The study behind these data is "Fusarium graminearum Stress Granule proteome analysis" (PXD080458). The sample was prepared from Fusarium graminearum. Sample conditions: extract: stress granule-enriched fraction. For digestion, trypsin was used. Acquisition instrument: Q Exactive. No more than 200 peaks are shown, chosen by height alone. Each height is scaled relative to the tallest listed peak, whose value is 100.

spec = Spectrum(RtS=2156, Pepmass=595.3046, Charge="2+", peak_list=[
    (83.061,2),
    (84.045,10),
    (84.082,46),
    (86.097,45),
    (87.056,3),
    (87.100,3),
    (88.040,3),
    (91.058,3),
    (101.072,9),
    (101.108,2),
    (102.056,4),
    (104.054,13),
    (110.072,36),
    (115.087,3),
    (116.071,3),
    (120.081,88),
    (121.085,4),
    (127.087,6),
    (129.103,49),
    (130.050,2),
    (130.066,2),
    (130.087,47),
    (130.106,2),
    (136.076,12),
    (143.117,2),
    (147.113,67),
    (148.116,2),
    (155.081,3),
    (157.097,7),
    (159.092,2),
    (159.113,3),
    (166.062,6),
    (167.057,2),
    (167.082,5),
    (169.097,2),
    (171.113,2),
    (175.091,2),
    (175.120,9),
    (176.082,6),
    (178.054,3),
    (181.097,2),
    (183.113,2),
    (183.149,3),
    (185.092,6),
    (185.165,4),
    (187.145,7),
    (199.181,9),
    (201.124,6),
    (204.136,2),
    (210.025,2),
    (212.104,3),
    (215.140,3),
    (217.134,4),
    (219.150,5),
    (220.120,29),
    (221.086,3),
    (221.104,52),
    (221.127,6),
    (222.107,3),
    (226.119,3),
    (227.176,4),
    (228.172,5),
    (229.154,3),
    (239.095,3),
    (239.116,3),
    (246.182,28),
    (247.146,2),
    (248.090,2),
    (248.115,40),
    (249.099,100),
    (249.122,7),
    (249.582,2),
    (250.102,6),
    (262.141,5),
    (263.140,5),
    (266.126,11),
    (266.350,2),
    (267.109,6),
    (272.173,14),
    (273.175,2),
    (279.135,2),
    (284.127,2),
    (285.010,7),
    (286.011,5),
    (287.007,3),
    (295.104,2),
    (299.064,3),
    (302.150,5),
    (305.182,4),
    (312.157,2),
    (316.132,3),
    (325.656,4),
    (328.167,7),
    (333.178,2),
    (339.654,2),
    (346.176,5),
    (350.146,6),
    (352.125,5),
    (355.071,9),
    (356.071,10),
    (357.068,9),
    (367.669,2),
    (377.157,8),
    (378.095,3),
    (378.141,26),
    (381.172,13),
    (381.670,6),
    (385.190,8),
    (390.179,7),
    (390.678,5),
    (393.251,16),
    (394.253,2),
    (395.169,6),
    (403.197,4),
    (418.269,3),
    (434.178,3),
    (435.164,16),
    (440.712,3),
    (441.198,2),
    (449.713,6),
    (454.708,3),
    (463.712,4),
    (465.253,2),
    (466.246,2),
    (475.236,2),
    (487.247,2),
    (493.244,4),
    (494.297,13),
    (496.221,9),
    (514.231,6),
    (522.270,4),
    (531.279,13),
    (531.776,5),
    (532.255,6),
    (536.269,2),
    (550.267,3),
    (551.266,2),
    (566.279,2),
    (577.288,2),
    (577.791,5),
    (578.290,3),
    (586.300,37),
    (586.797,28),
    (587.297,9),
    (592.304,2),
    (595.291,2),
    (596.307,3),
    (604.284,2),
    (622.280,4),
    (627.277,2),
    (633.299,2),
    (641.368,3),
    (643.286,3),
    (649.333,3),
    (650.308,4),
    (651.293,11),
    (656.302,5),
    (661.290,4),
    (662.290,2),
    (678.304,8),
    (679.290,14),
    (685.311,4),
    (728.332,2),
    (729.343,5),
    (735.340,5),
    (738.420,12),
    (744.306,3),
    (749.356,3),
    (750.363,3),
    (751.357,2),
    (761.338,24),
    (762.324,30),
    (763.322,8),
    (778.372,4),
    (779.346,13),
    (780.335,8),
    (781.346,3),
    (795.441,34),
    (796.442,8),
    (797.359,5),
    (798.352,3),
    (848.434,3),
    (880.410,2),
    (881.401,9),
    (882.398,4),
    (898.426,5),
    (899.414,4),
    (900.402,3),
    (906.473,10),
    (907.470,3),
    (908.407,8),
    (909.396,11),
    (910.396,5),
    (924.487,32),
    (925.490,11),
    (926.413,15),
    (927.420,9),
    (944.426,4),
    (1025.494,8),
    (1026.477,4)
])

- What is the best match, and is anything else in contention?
  QHEGPFTFVK (0.99)

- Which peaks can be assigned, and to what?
  84.045 is immonium E-H2O; 84.082 is immonium K-NH3; 101.072 is a1; 101.108 is immonium K; 102.056 is immonium E; 110.072 is immonium H; 120.081 is immonium F; 121.085 is immonium F 13C; 127.087 is GP-CO internal; 129.103 is y1-H2O; 130.087 is y1-NH3; 147.113 is y1; 148.116 is y1 13C; 155.081 is GP internal; 219.150 is FV-CO internal; 221.127 is FT-CO internal; 228.172 is y2-H2O; 229.154 is y2-NH3; 239.116 is HE-CO internal; 246.182 is y2; 247.146 is FV internal; 248.115 is b2-H2O; 249.099 is b2-NH3; 249.122 is FT internal; 250.102 is b2-NH3 13C; 266.126 is b2; 267.109 is HE internal; 284.127 is EGP internal; 302.150 is GPF internal; 328.167 is PFT-H2O internal; 339.654 is b6-H2O 2+; 346.176 is PFT internal; 377.157 is b3-H2O; 378.141 is b3-NH3; 390.179 is b7-H2O 2+; 390.678 is b7-H2O 2+ 13C; 393.251 is y3; 394.253 is y3 13C; 395.169 is b3; 403.197 is GPFT internal; 434.178 is b4-H2O; 435.164 is b4-NH3; 463.712 is b8-H2O 2+; 493.244 is PFTF internal; 494.297 is y4; 522.270 is y9-H2O 2+; 531.279 is y9 2+; 531.776 is y9 2+ 13C; 586.300 is precursor-H2O 2+; 586.797 is precursor-H2O 2+ 13C; 587.297 is precursor-H2O 2+ 13C2; 641.368 is y5; 678.304 is b6-H2O; 679.290 is b6-NH3; 738.420 is y6; 779.346 is b7-H2O; 780.335 is b7-NH3; 795.441 is y7; 796.442 is y7 13C; 797.359 is b7; 906.473 is y8-H2O; 907.470 is y8-H2O 13C; 924.487 is y8; 925.490 is y8 13C; 926.413 is b8-H2O; 927.420 is b8-H2O 13C; 944.426 is b8; 1025.494 is b9-H2O; 1026.477 is b9-NH3

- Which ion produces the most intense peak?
  The peak at m/z 249.099 is the ion b2-NH3, which here means the first 2 residues (QH), charge 1+ after loss of ammonia.

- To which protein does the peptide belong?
  Levodione reductase (FUG_LOCUS331711, A0A2H3HNZ4, Gibberella zeae), residues 54 to 63.